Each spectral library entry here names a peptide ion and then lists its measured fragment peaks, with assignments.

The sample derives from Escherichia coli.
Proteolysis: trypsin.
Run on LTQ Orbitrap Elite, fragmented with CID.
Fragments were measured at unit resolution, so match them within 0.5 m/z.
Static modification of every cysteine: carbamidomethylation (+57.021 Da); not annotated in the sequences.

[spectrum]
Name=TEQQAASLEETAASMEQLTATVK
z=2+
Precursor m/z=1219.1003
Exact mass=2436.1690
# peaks
418.05  8 = y4+
483.31  8
519.28  10 = y5+
540.27  7 = b5-H2O+
594.42  10
597.15  6
629.13  13 = b6+
632.29  8 = y6+
760.42  14 = y7+
795.10  9
811.45  22 = b8-H2O+
829.51  16 = b8+
889.54  40 = y8+
900.41  7
940.11  9
949.33  7
958.44  13 = b9+
1001.45  8
1020.50  38 = y9+
1033.70  7
1069.70  13
1087.33  19 = b10+
1088.40  6 = b10+ M+1
1089.15  8
1107.50  100 = y10+
1108.58  19 = y10+ M+1
1152.48  6
1170.37  18 = b11-H2O+
1178.52  85 = y11+
1179.72  16
1188.60  22 = b11+
1201.67  10
1241.51  13 = b12-H2O+
1242.56  6
1249.57  68 = y12+
1250.32  12
1251.06  9
1259.33  10 = b12+
1308.23  11
1312.44  15 = b13-H2O+
1313.65  7
1330.59  40 = b13+
1343.99  6
1350.54  50 = y13+
1351.62  10 = y13+ M+1
1400.00  12
1400.81  8
1417.75  8 = b14+
1461.49  6 = y14-H2O+
1479.63  38 = y14+
1548.54  6 = b15+
1558.99  8
1590.59  10
1608.79  71 = y15+
1609.92  12 = y15+ M+1
1677.73  9 = b16+
1721.43  7
1722.10  28
1790.41  9
1808.93  42 = y17+
1809.86  10 = y17+ M+1
1879.70  22 = y18+
1918.74  8 = b18+
1950.94  12 = y19+
Match confidence: probable, 95%